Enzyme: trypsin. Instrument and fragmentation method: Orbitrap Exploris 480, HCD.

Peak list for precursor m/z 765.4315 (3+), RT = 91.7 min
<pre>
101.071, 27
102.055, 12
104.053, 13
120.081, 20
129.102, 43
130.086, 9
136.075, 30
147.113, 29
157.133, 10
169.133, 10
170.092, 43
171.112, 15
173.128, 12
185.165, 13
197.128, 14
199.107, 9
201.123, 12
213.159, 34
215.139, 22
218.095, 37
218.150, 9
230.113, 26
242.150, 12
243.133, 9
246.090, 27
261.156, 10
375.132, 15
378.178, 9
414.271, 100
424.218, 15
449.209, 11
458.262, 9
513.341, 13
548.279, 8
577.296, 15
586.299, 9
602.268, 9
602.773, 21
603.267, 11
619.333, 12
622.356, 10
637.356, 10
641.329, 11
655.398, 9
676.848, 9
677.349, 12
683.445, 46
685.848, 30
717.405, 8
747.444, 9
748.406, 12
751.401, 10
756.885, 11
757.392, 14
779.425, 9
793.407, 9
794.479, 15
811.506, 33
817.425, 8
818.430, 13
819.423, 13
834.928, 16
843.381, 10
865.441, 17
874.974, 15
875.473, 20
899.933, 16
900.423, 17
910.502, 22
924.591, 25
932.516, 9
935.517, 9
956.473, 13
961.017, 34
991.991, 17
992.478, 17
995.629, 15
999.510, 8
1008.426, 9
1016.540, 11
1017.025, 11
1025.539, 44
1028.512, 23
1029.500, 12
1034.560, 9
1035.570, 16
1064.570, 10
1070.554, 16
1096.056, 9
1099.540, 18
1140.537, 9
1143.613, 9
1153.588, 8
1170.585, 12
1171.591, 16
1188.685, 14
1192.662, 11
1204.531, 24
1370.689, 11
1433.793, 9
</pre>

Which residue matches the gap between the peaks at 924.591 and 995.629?
The spacing of 71.038 matches alanine (A), whose residue mass is 71.037.

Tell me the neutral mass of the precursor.
2293.273 Da, from (m/z − 1.00728) × 3.

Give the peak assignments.
y1 +K (147.113); y4 +PGL (414.271); y5 +V (513.341); y7 +GL (683.445); y8 +Q (811.506); y9 +L (924.591); y10 +A (995.629); b2 +EI (243.133); b9 (999.510); b10 +A (1070.554); b11 +T (1171.591); b11 2+ (586.299); b13 +QA (1370.689); b13 2+ (685.848); b16 2+ +LQG (834.928); y1-H2O (129.102); y1-NH3 (130.086); y8-NH3 (794.479); b7-H2O (793.407); b11-H2O (1153.588); b11-H2O 2+ (577.296); b12-H2O 2+ (641.329); b13-H2O 2+ (676.848); a1 (102.055); a2 (215.139); Imm-Q (101.071); b13-H2O 2+ iso1 (677.349)

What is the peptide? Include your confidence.
EIESRPVTSATQALQGLVPGLK [0.99]
Probably co-isolated: NMETATDVAAVKEGVELIYNK [z=3] - b2 (246.090); y2 (261.156); b3 (375.132); y3 (424.218); y6 (779.425); y8 (935.517); y10 (1192.662); y13 (1433.793)